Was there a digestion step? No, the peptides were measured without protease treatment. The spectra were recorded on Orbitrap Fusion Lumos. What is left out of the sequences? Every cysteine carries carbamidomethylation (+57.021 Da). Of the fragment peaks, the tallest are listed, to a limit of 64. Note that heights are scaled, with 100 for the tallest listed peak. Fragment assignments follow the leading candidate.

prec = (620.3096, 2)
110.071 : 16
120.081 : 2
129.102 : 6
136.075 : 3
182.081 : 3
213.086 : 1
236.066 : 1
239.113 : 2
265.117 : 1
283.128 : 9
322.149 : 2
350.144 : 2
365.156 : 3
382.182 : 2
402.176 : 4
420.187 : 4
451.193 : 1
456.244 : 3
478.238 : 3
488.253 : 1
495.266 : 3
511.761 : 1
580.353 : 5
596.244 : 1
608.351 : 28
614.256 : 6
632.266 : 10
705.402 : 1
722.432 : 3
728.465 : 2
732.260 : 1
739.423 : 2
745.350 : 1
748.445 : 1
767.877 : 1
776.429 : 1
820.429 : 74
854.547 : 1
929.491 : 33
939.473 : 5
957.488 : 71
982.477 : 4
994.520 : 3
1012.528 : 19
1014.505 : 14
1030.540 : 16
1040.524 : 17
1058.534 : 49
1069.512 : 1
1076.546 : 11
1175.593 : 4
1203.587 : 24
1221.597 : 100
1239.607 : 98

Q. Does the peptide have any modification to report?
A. Yep: cyclisation to pyroglutamate on the N-terminus.

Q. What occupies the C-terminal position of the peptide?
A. Tyrosine (Y)

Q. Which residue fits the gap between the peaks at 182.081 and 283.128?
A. The interval measures 101.047 and matches threonine (T), residue mass 101.048.

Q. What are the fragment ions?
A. imm(H) (110.071), imm(Y) (136.075), y(1) (182.081), PD internal (213.086), HT internal (239.113), y(2)-H2O (265.117), y(2) (283.128), PDH internal (350.144), b(3)-NH3 (365.156), b(3) (382.182), y(3)-H2O (402.176), y(3) (420.187), PDHT internal (451.193), b(4)-NH3 (478.238), b(4) (495.266), a(5) (580.353), b(5) (608.351), y(5)-H2O (614.256), y(5) (632.266), b(6) (705.402), y(6) (745.350), b(7) (820.429), a(8) (929.491), b(8)-H2O (939.473), b(8) (957.488), a(9) (1030.540), b(9)-H2O (1040.524), b(9) (1058.534), p (1239.607)

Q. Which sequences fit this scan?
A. [Gln->pyro-Glu]-QNRLLPDHTY [99%]